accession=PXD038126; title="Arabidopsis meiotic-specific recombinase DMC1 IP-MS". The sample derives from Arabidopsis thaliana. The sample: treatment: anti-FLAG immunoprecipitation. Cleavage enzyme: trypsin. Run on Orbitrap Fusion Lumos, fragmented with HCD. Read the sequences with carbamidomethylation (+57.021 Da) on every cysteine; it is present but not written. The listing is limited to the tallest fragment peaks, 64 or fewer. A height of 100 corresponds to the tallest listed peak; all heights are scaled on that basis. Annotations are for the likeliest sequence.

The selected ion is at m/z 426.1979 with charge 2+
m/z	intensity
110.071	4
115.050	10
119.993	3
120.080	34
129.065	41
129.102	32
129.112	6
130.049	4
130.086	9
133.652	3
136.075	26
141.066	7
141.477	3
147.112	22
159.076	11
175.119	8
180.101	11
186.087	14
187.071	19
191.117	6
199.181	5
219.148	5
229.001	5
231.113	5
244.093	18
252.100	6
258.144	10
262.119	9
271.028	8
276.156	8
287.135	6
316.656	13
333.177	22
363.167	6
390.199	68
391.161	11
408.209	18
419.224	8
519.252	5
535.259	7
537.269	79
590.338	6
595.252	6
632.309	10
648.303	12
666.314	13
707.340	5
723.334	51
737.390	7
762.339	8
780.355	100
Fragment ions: 147.112 [y1]; 276.156 [y2]; 333.177 [y3]; 390.199 [y4]; 537.269 [y5]; 666.314 [y6]; 723.334 [y7]; 780.355 [y8]; 129.065 [b2]; 186.087 [b3]; 129.102 [y1-H2O]; 130.086 [y1-NH3]; 258.144 [y2-H2O]; 519.252 [y5-H2O]; 648.303 [y6-H2O]; 762.339 [y8-H2O]; 115.050 [GG internal]; 159.076 [GE-CO internal]; 187.071 [GE internal]; 244.093 [GGE internal]; 262.119 [FGG internal]; 391.161 [GGEF internal]; 120.080 [immonium F]
Peptide: AGGEFGGEK
Confidence: high
Close rivals: -
Modified residues: none
Molecular formula: C36H54N10O14
Precursor mass error: -1.0 ppm
Bonds covered: 8 of 8
Observed mass: 850.381 Da
Order not fixed by the main ion series: none